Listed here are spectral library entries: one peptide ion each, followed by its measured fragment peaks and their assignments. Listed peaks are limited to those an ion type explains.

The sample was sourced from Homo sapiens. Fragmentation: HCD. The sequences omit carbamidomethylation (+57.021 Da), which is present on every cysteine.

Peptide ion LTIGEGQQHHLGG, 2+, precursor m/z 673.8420
<pre>
- 110.0706 = 90 "H immonium"
- 171.1120 = 107 "IG internal"
- 187.0706 = 92 "GE internal"
- 187.1435 = 887 "a2"
- 197.1277 = 308 "b2-H2O"
- 215.1384 = 605 "b2"
- 244.0913 = 71 "GEG internal"
- 300.1544 = 119 "IGE internal"
- 310.2110 = 126 "b3-H2O"
- 383.2027 = 90 "y4"
- 417.2024 = 118 "y8(2+)"
- 472.7185 = 148 "y9-H2O(2+)"
- 481.7263 = 70 "y9(2+)"
- 510.2346 = 331 "y10(2+)"
- 520.2593 = 292 "y5"
- 566.7751 = 231 "y11(2+)"
- 617.2972 = 118 "y12(2+)"
- 631.2946 = 94 "y6-NH3"
- 648.3228 = 82 "y6"
- 833.3989 = 504 "y8"
- 944.4290 = 215 "y9-H2O"
- 962.4496 = 99 "y9"
- 1019.4622 = 1000 "y10"
- 1132.5437 = 272 "y11"
</pre>
Estimated confidence: very strong, 99%

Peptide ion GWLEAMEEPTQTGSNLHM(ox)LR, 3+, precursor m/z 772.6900
<pre>
- 101.0716 = 141 "Q immonium"
- 102.0554 = 120 "E immonium"
- 104.0533 = 85 "M immonium"
- 110.0720 = 396 "H immonium"
- 159.0919 = 210 "W immonium"
- 175.1199 = 213 "y1"
- 201.0872 = 44 "EA internal"
- 215.1393 = 152 "LE-CO internal"
- 216.1149 = 324 "a2"
- 230.1135 = 124 "TQ internal"
- 243.1342 = 180 "LE internal"
- 244.1092 = 1000 "b2"
- 259.0923 = 90 "EE internal"
- 261.0903 = 77 "ME internal"
- 288.2030 = 67 "y2"
- 314.1717 = 78 "LEA internal"
- 357.1945 = 144 "b3"
- 486.2348 = 45 "b4"
- 572.2941 = 102 "y4"
- 653.8507 = 112 "y12-CH4SO(2+)"
- 677.3376 = 96 "y12-NH3(2+)"
- 685.8466 = 392 "y12(2+)"
- 741.3624 = 93 "y13-H2O(2+)"
- 741.8615 = 100 "y13-NH3(2+)"
- 750.3718 = 113 "y13(2+)"
- 814.8846 = 77 "y14(2+)"
- 880.4046 = 140 "y15(2+)"
- 915.9282 = 135 "y16(2+)"
- 943.4877 = 196 "y8"
- 980.4672 = 114 "y17(2+)"
- 1306.6902 = 92 "y12-CH4SO"
- 1370.6807 = 152 "y12"
</pre>
Estimated confidence: strong, 90%